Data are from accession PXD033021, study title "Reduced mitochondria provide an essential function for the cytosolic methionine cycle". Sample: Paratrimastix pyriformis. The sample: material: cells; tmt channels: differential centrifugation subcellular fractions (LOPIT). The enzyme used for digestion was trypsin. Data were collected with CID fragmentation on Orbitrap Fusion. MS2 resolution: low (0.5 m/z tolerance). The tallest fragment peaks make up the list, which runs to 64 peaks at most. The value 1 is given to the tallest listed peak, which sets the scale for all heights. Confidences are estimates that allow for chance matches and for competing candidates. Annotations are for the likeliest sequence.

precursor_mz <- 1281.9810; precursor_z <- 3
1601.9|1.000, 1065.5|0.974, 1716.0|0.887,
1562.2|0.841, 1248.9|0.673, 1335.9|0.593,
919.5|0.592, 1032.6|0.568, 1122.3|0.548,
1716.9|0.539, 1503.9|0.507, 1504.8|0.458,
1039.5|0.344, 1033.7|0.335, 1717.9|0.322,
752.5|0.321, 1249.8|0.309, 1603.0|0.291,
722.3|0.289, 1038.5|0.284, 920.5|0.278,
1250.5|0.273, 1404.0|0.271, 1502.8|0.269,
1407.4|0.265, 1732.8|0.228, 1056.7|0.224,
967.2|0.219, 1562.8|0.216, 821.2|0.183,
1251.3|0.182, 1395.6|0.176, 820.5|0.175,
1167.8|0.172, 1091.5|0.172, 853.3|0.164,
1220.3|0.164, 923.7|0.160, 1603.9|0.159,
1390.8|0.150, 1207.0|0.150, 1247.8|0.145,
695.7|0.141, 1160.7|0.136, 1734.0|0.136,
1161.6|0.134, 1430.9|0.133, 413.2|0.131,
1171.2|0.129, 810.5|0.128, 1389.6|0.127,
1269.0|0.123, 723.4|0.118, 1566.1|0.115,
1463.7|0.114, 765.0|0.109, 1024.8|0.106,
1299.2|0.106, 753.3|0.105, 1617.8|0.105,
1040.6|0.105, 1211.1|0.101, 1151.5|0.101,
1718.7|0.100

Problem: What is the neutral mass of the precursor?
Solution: The neutral mass is 3842.921 Da, from (m/z − 1.00728) × 3.

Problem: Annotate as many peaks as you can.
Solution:
| m/z | ion |
|---|---|
| 413.2 | y3 |
| 722.3 | y6 |
| 853.3 | y7 |
| 1038.5 | y9 |
| 1151.5 | y10 |
| 1248.9 | y11 |
| 1335.9 | y12 |
| 1503.9 | y14 |
| 752.5 | y14(2+) |
| 1617.8 | y15 |
| 1732.8 | y16 |
| 923.7 | y17(2+) |
| 1065.5 | y20(2+) |
| 1122.3 | y21(2+) |
| 1463.7 | y28(2+) |
| 820.5 | b5 |
| 919.5 | b6 |
| 1032.6 | b7 |
| 1160.7 | b9 |
| 1389.6 | b11 |
| 1502.8 | b12 |
| 1601.9 | b13 |
| 1716.0 | b14 |
| 1171.2 | b20(2+) |
| 1404.0 | b25(2+) |
| 1562.2 | b28(2+) |
| 723.4 | y6 M+1 |
| 920.5 | b6 M+1 |
| 1033.7 | b7 M+1 |
| 1249.8 | y11 M+1 |
| 1504.8 | y14 M+1 |
| 1603.0 | b13 M+1 |
| 1716.9 | b14 M+1 |
| 1734.0 | y16 M+1 |

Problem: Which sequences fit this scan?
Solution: (tmt)-TDC(cam)TLVIGANDIVNPDALDNPASPIANMPVIHAW - 0.99

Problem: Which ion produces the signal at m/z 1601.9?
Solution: The annotation at m/z 1601.9 is b13, which stands for the first 13 residues (TDCTLVIGANDIV), charge 1+.